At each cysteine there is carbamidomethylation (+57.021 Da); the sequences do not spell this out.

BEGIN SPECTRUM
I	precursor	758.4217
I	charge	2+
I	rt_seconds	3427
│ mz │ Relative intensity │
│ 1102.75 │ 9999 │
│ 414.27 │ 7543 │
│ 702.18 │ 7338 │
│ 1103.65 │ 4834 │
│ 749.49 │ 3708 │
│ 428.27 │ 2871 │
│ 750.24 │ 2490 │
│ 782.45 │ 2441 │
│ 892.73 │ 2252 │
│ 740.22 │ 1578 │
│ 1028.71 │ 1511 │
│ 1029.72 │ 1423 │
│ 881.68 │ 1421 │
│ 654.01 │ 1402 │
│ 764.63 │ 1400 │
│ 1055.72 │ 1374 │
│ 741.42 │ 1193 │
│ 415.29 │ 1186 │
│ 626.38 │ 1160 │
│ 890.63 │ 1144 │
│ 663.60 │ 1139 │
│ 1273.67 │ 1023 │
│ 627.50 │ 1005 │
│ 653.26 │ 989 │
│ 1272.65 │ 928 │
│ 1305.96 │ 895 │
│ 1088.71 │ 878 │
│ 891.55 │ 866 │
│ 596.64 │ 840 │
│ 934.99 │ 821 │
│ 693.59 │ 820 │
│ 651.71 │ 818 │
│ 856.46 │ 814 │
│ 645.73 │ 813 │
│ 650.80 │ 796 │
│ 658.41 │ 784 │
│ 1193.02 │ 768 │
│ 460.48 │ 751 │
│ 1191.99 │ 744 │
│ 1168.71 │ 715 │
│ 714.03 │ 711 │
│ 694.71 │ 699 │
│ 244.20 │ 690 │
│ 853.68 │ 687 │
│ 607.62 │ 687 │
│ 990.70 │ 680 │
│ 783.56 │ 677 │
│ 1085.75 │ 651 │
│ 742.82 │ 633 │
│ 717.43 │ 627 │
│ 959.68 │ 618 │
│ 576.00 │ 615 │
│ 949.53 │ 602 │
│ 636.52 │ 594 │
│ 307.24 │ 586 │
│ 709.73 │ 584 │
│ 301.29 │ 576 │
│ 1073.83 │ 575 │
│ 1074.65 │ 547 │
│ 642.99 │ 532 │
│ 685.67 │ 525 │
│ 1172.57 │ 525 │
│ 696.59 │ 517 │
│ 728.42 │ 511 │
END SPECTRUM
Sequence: LPNYFVRPDLGPK
Est. probability: 0.99
PTMs: none
Chemical formula: C72H110N18O18
Mass error: +2.8 ppm
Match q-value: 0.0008
From protein: Lysine-specific demethylase 3A (Kdm3a, Q6PCM1)
Location: 1089-1101
Order not fixed by the main ion series: P8-D9, P12-K13
Peaks accounted for: 244.20: y2; 301.29: y3; 307.24: b3-H2O; 414.27: y4; 415.29: y4+i; 460.48: a4; 596.64: y10(2+); 626.38: y6; 702.18: y12(2+); 717.43: b6-NH3; 749.49: parent-H2O(2+); 782.45: y7; 783.56: y7+i; 881.68: y8; 890.63: b7; 959.68: a8; 1028.71: y9; 1085.75: b9-NH3; 1102.75: b9; 1103.65: b9+i; 1272.65: b11; 1305.96: y11

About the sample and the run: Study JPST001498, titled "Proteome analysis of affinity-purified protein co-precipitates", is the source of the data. The analysed material came from Mus musculus. The sample: strain: 3T3-L1; material: pre-adipocyte cells; treatment: bait: FLAG-tagged human JMJD1A; extract: tandem affinity purification (anti-FLAG then anti-JMJD1A). The protease here was trypsin. Instrument used: LTQ Orbitrap Elite. Fragment masses are of low resolution, good to about 0.5 m/z.